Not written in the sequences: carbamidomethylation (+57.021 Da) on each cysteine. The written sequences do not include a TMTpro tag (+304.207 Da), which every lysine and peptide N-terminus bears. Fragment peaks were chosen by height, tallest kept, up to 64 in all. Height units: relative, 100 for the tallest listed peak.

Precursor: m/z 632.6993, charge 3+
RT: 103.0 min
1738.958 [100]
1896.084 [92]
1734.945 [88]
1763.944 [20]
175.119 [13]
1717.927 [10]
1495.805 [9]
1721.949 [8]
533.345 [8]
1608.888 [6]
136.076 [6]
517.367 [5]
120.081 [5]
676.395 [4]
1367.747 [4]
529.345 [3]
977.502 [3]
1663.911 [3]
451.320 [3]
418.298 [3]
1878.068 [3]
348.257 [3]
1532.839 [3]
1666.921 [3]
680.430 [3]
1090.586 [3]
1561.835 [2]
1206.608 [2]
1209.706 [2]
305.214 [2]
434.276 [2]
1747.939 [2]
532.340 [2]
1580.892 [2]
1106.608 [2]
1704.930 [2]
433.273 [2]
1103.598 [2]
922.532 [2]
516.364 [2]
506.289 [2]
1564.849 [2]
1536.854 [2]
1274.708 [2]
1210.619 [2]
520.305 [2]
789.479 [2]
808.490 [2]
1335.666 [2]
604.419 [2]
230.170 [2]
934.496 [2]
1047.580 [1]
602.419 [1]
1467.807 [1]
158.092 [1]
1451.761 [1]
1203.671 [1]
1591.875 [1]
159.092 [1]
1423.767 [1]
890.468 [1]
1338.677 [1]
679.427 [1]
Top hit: GSGVALLSNLEQLLR plus a sodium ion in place of a proton (+21.982 Da), site not determined
Est. probability: 40%
Other contenders: anything else (60%)
Precursor neutral mass: 1895.076 Da
Assignments: 175.119 y1, 529.345 y4, 506.289 b3, 676.395 b5, 789.479 b6, 1367.747 b11, 1495.805 b12, 1608.888 b13, 158.092 y1-NH3, 890.468 y7-NH3, 977.502 y8-NH3, 1090.586 y9-NH3, 1203.671 y10-NH3, 1274.708 y11-NH3, 1591.875 b13-NH3, 1467.807 a12, 1580.892 a13, 1896.084 precursor, 305.214 whole tag

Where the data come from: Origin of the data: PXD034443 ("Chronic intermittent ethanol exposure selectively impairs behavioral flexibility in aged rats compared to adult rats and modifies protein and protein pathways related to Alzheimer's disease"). The sample analysed here came from Rattus norvegicus. Conditions of this sample: material: hippocampus; time: aged (70 weeks old at start); tmt mix: ethanol gavage and water gavage rats; fraction: 18. Protease for the digest: trypsin. The instrument used was Q Exactive HF.